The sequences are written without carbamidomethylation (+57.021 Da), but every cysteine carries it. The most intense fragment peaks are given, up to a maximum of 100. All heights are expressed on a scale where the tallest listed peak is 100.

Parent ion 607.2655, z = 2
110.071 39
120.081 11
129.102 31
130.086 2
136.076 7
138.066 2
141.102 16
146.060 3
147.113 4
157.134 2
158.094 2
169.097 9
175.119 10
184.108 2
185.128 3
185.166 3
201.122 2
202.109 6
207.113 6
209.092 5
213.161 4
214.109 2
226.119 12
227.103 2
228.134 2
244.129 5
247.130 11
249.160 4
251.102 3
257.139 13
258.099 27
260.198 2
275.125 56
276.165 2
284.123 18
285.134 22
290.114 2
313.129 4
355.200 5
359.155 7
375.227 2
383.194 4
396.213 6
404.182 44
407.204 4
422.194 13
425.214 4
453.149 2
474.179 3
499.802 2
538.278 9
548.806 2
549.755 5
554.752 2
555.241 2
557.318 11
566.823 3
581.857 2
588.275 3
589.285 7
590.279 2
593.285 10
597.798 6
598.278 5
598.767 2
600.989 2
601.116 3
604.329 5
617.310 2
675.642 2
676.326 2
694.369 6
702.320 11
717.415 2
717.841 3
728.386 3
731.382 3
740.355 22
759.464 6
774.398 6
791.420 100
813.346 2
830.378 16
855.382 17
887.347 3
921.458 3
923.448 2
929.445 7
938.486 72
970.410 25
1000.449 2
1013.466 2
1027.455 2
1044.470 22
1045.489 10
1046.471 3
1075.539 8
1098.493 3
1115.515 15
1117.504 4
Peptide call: DKDN[Deamidated]FWMTR - probable, 90%
Formula: C53H76N14O17S
Theoretical neutral mass: 1212.5234 Da
Explained intensity: 15%
Backbone bonds with an ion: 8 of 8
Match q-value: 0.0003
Organism: Homo sapiens
Order not fixed by the main ion series: none
Ions assigned: 120.081 [immonium F], 158.094 [y(1)-NH3], 175.119 [y(1)], 226.119 [b(2)-H2O], 227.103 [b(2)-NH3], 244.129 [b(2)], 276.165 [y(2)], 359.155 [b(3)], 407.204 [y(3)], 474.179 [b(4)], 549.755 [y(8)++], 593.285 [y(4)], 740.355 [y(5)], 855.382 [y(6)], 970.410 [y(7)], 1098.493 [y(8)]

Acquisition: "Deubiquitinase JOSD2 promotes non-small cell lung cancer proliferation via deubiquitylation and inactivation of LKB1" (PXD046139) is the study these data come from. The sample was taken from Homo sapiens. Recorded for this sample: material: cell lysate affinity pull-down. Digestion protease: trypsin. MS instrument: Q Exactive Plus | fragmentation: HCD.